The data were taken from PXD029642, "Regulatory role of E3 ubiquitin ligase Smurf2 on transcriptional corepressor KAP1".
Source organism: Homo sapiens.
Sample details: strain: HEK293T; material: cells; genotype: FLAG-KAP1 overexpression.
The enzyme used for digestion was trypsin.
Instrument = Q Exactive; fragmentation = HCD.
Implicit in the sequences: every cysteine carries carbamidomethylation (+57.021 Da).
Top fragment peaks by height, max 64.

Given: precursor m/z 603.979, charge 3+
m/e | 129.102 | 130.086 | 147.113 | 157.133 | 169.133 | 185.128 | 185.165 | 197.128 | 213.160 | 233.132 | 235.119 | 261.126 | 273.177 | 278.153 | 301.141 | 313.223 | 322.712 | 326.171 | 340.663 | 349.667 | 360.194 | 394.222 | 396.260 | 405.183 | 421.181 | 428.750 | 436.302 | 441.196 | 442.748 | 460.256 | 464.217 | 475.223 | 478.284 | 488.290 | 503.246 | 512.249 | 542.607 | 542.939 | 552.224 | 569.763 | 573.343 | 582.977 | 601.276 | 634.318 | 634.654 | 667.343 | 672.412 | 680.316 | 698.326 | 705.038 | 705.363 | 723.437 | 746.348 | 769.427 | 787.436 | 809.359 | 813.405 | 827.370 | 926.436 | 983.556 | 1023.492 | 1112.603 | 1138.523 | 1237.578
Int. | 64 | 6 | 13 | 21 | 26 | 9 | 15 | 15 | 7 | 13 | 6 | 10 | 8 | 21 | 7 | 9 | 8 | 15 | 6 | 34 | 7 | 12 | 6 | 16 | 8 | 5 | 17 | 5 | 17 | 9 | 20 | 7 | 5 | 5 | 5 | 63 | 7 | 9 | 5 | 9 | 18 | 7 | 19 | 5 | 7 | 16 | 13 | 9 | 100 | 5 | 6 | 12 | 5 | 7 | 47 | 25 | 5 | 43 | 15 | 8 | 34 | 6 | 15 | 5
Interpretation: ALKM[+15.9949]IVDPVEPHGEMK, very high, 99%
Modifications: oxidation on M4
Elemental formula: C79H132N20O24S2
Explained intensity: 89%
Cleavages seen: 13 of 15
Order not fixed by the main ion series: A1-L2, G13-E14
Peaks accounted for:
ion	m/z
y1-H2O	129.102
y1-NH3	130.086
y1	147.113
a2	157.133
int(PV-CO)	169.133
b2	185.128
int(IV-CO)	185.165
int(PV)	197.128
int(IV)	213.160
int(PH)	235.119
y2-NH3	261.126
y2	278.153
y5++	301.141
b3	313.223
int(PVE)	326.171
y6-H2O++	340.663
y6++	349.667
int(M[+15.9949]IV)	360.194
b7++	394.222
b4-CH4SO	396.260
y7-H2O++	405.183
int(EPHG)	421.181
int(DPVE)	441.196
b8++	442.748
b4	460.256
y4	464.217
int(M[+15.9949]IVD)	475.223
int(KM[+15.9949]IV)	488.290
y9-H2O++	503.246
y9++	512.249
y14+++	542.607
y14+++ 13C	542.939
int(PHGEM)	552.224
y10++	569.763
b5	573.343
y5	601.276
b6	672.412
y6-H2O	680.316
y6	698.326
b7-CH4SO	723.437
b7-H2O	769.427
b7	787.436
y7-H2O	809.359
y14++	813.405
y7	827.370
y8	926.436
b9	983.556
y9	1023.492
b10	1112.603
y10	1138.523
y11	1237.578